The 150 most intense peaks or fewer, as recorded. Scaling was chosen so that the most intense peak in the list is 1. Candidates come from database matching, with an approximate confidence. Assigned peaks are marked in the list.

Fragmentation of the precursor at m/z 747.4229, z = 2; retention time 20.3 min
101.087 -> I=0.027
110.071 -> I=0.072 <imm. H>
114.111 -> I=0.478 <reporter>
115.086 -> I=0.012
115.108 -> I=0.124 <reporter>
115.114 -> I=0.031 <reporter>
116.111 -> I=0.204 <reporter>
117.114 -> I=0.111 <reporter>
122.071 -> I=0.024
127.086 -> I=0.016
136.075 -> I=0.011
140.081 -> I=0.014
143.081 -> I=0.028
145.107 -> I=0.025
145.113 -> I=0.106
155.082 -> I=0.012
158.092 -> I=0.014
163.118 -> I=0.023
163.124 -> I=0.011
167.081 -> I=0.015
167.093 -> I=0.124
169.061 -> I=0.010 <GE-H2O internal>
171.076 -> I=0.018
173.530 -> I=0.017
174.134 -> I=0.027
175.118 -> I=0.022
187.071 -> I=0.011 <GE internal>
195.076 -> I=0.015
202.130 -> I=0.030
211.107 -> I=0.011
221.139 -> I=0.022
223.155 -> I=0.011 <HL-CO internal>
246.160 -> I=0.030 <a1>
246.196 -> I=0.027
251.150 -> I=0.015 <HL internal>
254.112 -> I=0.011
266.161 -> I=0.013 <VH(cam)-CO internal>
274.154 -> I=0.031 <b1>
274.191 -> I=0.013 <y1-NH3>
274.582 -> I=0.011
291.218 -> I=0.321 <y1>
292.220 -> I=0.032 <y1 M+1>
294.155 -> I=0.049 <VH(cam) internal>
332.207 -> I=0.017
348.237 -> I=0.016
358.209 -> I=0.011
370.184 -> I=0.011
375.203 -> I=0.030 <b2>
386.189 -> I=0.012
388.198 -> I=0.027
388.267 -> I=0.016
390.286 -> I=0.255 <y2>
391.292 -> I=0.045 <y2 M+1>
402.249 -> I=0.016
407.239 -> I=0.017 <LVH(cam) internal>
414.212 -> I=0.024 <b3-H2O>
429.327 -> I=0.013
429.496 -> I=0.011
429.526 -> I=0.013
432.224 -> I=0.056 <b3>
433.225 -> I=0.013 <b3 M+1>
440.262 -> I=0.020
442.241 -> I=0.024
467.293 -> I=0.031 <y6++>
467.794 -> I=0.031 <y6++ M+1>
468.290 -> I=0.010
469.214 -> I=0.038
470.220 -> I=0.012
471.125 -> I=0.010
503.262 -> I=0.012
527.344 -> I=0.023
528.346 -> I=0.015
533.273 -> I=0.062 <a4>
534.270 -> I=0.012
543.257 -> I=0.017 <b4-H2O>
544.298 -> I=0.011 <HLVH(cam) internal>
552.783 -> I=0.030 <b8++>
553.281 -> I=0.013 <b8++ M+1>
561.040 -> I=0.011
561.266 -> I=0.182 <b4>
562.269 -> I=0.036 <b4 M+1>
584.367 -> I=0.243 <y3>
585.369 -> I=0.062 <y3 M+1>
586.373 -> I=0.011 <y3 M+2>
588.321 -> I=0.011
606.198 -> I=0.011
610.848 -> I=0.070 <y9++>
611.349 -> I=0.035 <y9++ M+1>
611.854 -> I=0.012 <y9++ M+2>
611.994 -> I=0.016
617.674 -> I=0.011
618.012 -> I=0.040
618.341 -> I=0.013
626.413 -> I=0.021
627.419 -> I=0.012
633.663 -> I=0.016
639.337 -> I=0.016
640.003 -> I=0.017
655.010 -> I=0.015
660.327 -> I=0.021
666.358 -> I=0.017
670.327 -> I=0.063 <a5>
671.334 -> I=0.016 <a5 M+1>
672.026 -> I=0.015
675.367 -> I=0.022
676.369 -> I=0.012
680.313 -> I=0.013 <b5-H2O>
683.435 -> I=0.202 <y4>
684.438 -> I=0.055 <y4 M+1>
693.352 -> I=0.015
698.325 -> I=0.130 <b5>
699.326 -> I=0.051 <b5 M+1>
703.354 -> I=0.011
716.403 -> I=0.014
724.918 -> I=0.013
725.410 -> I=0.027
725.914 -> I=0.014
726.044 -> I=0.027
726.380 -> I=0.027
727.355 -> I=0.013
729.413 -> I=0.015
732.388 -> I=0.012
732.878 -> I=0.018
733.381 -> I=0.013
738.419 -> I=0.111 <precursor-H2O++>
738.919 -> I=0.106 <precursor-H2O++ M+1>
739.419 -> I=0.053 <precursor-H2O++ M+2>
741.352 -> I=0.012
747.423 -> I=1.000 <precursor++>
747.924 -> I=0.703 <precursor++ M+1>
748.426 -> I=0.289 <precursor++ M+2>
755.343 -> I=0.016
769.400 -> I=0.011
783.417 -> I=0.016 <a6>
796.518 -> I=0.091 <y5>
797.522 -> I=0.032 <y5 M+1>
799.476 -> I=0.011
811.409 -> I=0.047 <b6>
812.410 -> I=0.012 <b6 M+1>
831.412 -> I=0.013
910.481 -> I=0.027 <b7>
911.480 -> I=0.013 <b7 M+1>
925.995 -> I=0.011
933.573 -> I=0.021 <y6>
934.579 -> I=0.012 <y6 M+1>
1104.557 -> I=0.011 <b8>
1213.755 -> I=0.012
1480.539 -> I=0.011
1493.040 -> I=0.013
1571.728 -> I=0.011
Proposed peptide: (itraq4)-ETGEHLVH(cam)VK(itraq4)
How sure: 90%
Modifications: an iTRAQ 4-plex tag on the N-terminus, carbamidomethylation on H8 and an iTRAQ 4-plex tag on K10 | Formula: C60[13C]6H108N18[15N]2O19 | Share of listed intensity explained: 78% | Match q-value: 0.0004 | Organism: Homo sapiens | Measured neutral mass: 1492.831 Da | Residues whose order the peaks leave open: none

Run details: Species: Homo sapiens. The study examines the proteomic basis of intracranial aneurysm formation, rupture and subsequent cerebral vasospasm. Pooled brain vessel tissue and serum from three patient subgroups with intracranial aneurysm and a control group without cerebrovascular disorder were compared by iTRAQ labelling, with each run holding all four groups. The protease used was trypsin. The mass spectrometer used was LTQ Orbitrap, with HCD as the fragmentation method.